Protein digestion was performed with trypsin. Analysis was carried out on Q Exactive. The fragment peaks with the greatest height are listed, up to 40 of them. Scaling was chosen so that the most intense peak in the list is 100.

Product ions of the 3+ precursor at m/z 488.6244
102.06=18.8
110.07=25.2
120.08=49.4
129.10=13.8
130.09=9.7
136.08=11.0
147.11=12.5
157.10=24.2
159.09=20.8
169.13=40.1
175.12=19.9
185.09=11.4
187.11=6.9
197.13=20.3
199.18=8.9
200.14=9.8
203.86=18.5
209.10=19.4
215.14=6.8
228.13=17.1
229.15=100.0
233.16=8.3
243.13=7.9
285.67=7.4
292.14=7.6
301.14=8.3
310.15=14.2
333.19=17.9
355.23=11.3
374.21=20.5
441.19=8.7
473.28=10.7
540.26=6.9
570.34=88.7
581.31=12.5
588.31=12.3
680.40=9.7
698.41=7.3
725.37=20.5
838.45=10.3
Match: QLLLETPVPVAQR (near certain, 99%)
PTMs: none | Elemental formula: C66H114N18O19 | Calculated monoisotopic mass: 1462.8508 Da | Error: +0.4 ppm | Explained intensity: 26% | Backbone bonds with an ion: 6 of 12 | Order not fixed by the main ion series: Q1-L3, L4-T6, P7-V8, A11-Q12
Peak labels: 175.12 (y1), 374.21 (y3), 473.28 (y4), 570.34 (y5), 285.67 (y5 2+), 355.23 (b3), 698.41 (b6), 680.40 (b6-H2O), 102.06 (imm. E)